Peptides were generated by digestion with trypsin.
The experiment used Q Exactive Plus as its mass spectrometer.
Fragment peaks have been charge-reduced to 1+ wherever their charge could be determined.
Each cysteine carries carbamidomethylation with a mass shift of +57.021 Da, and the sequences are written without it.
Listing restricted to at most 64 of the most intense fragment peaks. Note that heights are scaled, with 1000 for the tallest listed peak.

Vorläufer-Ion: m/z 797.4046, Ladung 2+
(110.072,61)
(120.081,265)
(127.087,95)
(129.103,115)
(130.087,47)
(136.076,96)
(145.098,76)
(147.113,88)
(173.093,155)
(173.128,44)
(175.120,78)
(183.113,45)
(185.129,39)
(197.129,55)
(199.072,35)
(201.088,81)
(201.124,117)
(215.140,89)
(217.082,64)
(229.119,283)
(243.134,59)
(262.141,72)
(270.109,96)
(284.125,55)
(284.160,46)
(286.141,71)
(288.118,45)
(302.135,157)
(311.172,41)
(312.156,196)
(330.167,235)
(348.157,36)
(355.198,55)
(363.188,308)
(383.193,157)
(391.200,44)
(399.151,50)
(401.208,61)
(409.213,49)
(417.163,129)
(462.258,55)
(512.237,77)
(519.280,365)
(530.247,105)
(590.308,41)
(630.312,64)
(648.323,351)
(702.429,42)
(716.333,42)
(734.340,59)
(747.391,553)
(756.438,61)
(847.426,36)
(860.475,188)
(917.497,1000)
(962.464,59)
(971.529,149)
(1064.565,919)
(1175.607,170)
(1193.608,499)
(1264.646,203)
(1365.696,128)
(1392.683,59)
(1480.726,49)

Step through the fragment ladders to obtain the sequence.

The precursor appears at m/z 797.4046 with charge 2+; its neutral mass is 1592.795 Da.

y ladder from the C-terminus, baseline water + proton = 19.018:
y1 147.113: +128.095 = K
y2 262.141: +115.028 = D
y3 363.188: +101.047 = T
y4 462.258: +99.070 = V
y5 519.280: +57.022 = G
y6 648.323: +129.043 = E
y7 747.391: +99.068 = V
y8 860.475: +113.084 = L/I
y9 917.497: +57.022 = G
y10 1064.565: +147.068 = F
y11 1193.608: +129.043 = E
y12 1264.646: +71.038 = A
y13 1365.696: +101.050 = T
y14 1480.726: +115.030 = D
Taking the last y ion from MH+ leaves 113.08 = L/I

b ladder as read from the N-terminus, with a proton (1.007) as the base:
b2 229.119: +228.112 = a gap that may be D + L/I, or E + V, or M + P (this step gives no order)
b3 330.167: +101.048 = T
b4 401.208: +71.041 = A
b5 530.247: +129.039 = E
b7 734.340: +204.093 = a gap that may be F + G (this step gives no order)
b8 847.426: +113.086 = L/I

Matched to LDTAEFGIVEGVTDK, 1592.793 Da calc. Telling L from I takes more than these masses.

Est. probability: 99%
Annotated peaks:
mz,ion
120.081,imm. F
129.103,y1-H2O
130.087,y1-NH3
145.098,int(TA-CO)
147.113,y1
173.093,int(TA)
199.072,int(DT-H2O)
201.088,int(AE)
201.124,a2
217.082,int(DT)
229.119,b2
262.141,y2
270.109,int(DTA-H2O)
284.125,int(TAE-H2O)
286.141,int(VEG)
288.118,int(DTA)
302.135,int(TAE)
312.156,b3-H2O
330.167,b3
348.157,int(AEF)
363.188,y3
383.193,b4-H2O
401.208,b4
417.163,int(DTAE)
462.258,y4
512.237,b5-H2O
519.280,y5
530.247,b5
630.312,y6-H2O
648.323,y6
716.333,b7-H2O
734.340,b7
747.391,y7
847.426,b8
860.475,y8
917.497,y9
1064.565,y10
1175.607,y11-H2O
1193.608,y11
1264.646,y12
1365.696,y13
1480.726,y14